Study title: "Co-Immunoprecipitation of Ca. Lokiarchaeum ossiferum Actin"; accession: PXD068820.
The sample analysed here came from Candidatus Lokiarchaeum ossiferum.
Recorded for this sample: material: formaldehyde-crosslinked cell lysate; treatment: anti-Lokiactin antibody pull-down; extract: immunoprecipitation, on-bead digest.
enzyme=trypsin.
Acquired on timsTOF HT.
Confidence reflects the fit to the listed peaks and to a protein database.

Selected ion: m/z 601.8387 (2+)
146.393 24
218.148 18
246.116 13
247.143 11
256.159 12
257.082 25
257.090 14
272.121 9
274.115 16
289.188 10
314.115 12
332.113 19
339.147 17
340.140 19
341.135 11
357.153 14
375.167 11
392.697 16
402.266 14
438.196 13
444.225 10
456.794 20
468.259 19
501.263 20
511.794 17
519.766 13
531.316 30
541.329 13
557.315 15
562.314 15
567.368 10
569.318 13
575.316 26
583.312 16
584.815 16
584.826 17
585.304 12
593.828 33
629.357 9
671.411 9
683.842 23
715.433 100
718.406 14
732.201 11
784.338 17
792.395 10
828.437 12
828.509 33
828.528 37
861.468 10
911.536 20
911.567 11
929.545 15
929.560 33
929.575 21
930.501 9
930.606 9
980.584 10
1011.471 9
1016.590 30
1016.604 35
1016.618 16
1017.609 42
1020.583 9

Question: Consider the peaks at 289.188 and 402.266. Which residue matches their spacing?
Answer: It works out to 113.078, which fits leucine or isoleucine (L/I) (residue mass 113.084).

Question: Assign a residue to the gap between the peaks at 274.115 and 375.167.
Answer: Gap: 101.052 | Match: threonine (T) | Residue mass: 101.048

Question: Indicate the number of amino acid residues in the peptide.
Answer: The peptide has 11 residues.

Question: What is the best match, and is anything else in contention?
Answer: WSTLLAELAAK
P(correct): 99%

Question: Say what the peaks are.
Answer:
218.15 y2
289.19 y3
402.27 y4
531.32 y5
715.43 y7
828.53 y8
929.56 y9
1016.60 y10
274.12 b2
375.17 b3
911.57 y9-H2O
357.15 b3-H2O
1017.61 y10+i

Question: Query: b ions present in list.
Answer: b2 and b3.

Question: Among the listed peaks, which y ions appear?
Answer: y2, y3, y4, y5, y7, y8, y9 and y10.

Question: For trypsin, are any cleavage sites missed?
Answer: There are none.

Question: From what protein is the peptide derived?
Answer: Fatty acid oxidation complex subunit alpha (NEF87_005038, A0ABY6HZE6), residues 358 to 368.